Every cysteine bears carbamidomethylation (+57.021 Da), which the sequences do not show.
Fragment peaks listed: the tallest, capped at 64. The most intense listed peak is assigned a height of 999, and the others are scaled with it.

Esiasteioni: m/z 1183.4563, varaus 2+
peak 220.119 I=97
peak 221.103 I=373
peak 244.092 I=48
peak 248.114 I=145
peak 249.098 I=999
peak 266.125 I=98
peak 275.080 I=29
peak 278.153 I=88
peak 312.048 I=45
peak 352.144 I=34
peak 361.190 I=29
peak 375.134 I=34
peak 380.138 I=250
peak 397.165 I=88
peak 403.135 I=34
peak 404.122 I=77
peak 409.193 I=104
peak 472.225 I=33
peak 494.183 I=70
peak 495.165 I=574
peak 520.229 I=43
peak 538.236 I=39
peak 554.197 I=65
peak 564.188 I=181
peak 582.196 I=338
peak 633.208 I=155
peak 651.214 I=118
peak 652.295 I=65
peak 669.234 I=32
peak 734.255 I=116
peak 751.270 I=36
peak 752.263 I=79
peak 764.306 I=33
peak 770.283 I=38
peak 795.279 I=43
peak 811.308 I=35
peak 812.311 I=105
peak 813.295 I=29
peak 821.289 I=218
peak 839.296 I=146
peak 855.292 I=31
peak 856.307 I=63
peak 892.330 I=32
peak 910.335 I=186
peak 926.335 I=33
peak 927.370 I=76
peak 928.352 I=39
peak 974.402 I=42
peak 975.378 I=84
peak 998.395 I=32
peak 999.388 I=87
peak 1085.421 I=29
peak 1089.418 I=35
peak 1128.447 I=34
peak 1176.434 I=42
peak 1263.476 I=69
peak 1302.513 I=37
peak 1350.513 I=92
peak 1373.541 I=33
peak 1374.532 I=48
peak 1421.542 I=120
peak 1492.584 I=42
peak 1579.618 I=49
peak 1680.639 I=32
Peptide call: QHMDSSTSAASSSNYCNQ(+0.98)MMK 0.90; or QHMDSSTSAASSSNYCN(+0.98)QMMK 0.10
Monoisotopic mass: 2364.9079 Da
Precursor error: -4.2 ppm
Intensity explained: 63%
Cleavages seen: 14 of 20
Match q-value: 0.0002
From protein: Ribonuclease pancreatic (RNASE1, P61823)
Taxon: Bos taurus
Residues whose order the peaks leave open: Q1-H2, D4-T7, C16-N17, M20-K21
Peak identities (first sequence): 244.092 is NQ(+0.98) internal, 248.114 is b2-H2O, 249.098 is b2-NH3, 266.125 is b2, 275.080 is CN internal, 278.153 is y2, 375.134 is NQ(+0.98)M internal, 380.138 is b3-NH3, 397.165 is b3, 404.122 is CNQ(+0.98) internal, 409.193 is y3, 494.183 is b4-H2O, 495.165 is b4-NH3, 520.229 is y4-H2O, 538.236 is y4, 582.196 is b5-NH3, 669.234 is b6-NH3, 770.283 is b7-NH3, 795.279 is y6-NH3, 812.311 is y6, 927.370 is b9-H2O, 928.352 is b9-NH3, 975.378 is y7, 998.395 is b10-H2O, 999.388 is b10-NH3, 1085.421 is b11-H2O, 1089.418 is y8, 1176.434 is y9, 1263.476 is y10, 1350.513 is y11, 1373.541 is b14-H2O, 1374.532 is b14-NH3, 1421.542 is y12, 1492.584 is y13, 1579.618 is y14

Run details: In terms of species, the sample is from Homo sapiens. The study profiles the host RNA-binding proteins bound to the HIV-1 genomic RNA inside virions, using in virion RNA interactome capture (UV cross-linking and oligo(dT) capture of particles from infected SupT1 cells, against non-irradiated and mock controls). Further datasets are the Rev protein interactome (Flag IP from infected SupT1 cells against untagged Rev), PURA/PURB-EGFP interactomes in Jurkat cells, and the SupT1 whole-cell proteome. Conditions of this sample: strain: SupT1; material: virion RNA interactome capture eluate (oligo(dT) capture of purified viral particles). Proteins were proteolysed with trypsin. The peptides were measured on Q Exactive. The software merged each recognised isotope cluster into one peak at charge 1.